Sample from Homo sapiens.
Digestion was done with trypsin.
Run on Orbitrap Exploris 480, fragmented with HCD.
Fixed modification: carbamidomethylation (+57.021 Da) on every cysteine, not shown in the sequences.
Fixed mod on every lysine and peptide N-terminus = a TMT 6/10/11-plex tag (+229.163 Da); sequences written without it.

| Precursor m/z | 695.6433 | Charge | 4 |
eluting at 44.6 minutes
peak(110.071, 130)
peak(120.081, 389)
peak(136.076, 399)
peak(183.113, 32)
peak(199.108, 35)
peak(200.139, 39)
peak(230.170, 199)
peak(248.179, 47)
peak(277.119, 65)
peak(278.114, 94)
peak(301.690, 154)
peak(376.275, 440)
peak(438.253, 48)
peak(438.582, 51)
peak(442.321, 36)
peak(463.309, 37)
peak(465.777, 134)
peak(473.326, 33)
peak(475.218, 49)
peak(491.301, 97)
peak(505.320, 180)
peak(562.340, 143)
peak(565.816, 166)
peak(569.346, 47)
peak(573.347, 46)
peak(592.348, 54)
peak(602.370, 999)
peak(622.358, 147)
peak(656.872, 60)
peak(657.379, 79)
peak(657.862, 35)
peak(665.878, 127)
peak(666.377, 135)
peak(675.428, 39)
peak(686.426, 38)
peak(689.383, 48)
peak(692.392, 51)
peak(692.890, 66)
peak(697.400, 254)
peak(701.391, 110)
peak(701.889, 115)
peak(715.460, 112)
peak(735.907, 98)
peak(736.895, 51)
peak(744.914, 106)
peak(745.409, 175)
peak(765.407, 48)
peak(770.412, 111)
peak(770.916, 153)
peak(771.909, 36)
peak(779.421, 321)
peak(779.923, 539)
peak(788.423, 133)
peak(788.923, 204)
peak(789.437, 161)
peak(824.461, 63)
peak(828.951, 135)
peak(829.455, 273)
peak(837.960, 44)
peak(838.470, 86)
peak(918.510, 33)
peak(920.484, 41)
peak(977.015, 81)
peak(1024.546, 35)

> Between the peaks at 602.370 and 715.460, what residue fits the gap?
With a residue mass of 113.084, leucine or isoleucine (L/I) matches the gap of 113.090.

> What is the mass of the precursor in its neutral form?
2778.544 Da [(m/z − 1.00728) × 4].

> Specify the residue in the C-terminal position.
Lysine (K).

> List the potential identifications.
MKPDAELSASSVYNLLPEK
Reliability: 99%
Lower-ranked matches: none found

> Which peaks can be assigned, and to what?
376.275 y_1, 505.320 y_2, 602.370 y_3, 301.690 y_3^2+, 715.460 y_4, 465.777 b_4^2+, 565.816 b_6^2+, 622.358 b_7^2+, 665.878 b_8^2+, 701.391 b_9^2+, 744.914 b_10^2+, 788.423 b_11^2+, 837.960 b_12^2+, 656.872 b_8-H2O^2+, 692.392 b_9-H2O^2+, 692.890 b_9-NH3^2+, 735.907 b_10-H2O^2+, 779.421 b_11-H2O^2+, 779.923 b_11-NH3^2+, 828.951 b_12-H2O^2+, 829.455 b_12-NH3^2+, 1024.546 b_15-NH3^2+, 278.114 int. YN, 136.076 imm(Y), 230.170 whole tag, 657.379 b_8-H2O^2+ isotope, 666.377 b_8^2+ isotope, 701.889 b_9^2+ isotope, 745.409 b_10^2+ isotope, 788.923 b_11^2+ isotope

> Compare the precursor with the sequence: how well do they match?
m/z calculated: 695.6434. Resulting error: -0.2 ppm.

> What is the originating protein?
Alpha-2-macroglobulin (A2M, P01023), residues 607 to 625.